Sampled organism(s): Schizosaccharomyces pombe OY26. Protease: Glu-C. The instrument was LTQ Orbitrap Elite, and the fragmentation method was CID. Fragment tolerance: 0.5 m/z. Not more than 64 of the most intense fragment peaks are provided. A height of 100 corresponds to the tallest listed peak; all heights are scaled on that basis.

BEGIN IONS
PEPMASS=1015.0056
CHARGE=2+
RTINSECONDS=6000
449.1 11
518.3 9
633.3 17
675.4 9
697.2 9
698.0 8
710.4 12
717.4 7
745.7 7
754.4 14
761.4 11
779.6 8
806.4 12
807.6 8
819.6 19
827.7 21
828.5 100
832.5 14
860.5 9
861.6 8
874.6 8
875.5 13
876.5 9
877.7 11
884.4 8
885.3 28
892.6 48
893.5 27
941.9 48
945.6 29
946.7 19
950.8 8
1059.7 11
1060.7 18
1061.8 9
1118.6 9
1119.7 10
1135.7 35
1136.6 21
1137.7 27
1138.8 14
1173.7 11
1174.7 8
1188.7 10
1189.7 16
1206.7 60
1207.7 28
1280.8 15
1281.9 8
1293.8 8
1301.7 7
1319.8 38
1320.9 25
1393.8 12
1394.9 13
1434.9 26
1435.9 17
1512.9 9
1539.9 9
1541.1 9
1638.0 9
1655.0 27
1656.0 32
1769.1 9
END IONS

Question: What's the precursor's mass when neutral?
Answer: 2027.997 Da, from (m/z − 1.00728) × 2.

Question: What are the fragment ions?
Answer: b6 710.4, y7-H2O 874.6, y7-NH3 or y15-H2O 2+ 875.5, y7 892.6, y7 isotope 893.5, y16 2+ or b16 2+ 941.9, b10-H2O 1119.7, y9 1135.7, y9 isotope 1136.6, b10 1137.7, b10 isotope 1138.8, y10-H2O 1188.7, y10-NH3 1189.7, y10 1206.7, y10 isotope 1207.7, b11 1293.8, y11-H2O 1301.7, y11 1319.8, y11 isotope 1320.9, y12 1434.9, y12 isotope 1435.9, b13 1539.9, b13 isotope 1541.1, b14-NH3 or y14-NH3 1638.0, y14 or b14 1655.0

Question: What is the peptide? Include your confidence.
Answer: FNIGYDIAKDRFVDLNE
Conf.: 99%

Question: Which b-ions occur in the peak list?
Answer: b6, b10, b11 and b13.

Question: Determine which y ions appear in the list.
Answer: y7, y9, y10, y11 and y12.

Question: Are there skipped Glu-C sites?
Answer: Zero missed sites.